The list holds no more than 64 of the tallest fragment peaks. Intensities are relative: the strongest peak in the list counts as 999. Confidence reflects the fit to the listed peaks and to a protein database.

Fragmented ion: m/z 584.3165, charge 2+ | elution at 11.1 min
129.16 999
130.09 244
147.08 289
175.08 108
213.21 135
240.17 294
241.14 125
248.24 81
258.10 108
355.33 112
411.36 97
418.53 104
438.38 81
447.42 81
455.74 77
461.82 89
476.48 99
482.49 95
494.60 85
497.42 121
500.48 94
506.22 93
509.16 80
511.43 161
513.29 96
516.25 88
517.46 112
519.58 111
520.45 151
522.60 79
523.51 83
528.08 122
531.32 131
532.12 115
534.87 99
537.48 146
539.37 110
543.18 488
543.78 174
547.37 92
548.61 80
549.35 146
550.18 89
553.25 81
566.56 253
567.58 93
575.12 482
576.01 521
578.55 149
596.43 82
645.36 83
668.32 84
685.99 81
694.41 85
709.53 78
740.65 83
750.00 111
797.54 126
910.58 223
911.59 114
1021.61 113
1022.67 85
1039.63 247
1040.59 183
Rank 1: KELEEKYTK, 99%
Calculated monoisotopic mass: 1166.6183 Da
Precursor mass error: +0.1 ppm
Intensity explained: 42%
Bond coverage: 8 of 8
Stretches of unproven order: none
What each peak is: 129.16 (y1-18), 147.08 (y1), 240.17 (b2-18), 248.24 (y2), 258.10 (b2), 411.36 (y3), 455.74 (y7^2+), 500.48 (b4), 520.45 (y8^2+), 522.60 (y4-17), 539.37 (y4), 575.12 (precursor-18^2+), 668.32 (y5), 797.54 (y6), 910.58 (y7), 911.59 (y7 isotope), 1021.61 (b8), 1022.67 (b8 isotope), 1039.63 (y8), 1040.59 (y8 isotope)

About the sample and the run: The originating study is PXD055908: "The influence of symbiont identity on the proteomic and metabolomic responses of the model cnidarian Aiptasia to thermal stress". Sample organism: Exaiptasia diaphana. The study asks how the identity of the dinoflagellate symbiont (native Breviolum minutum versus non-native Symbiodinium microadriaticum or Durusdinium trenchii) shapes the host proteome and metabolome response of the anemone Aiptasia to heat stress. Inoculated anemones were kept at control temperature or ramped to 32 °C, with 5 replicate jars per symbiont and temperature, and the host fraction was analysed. Experimental condition: material: host tissue fraction (symbionts removed). The digestion used trypsin. Spectra from Orbitrap Fusion Lumos, fragmentation method HCD. The fragment scans are low resolution (about ±0.5 m/z).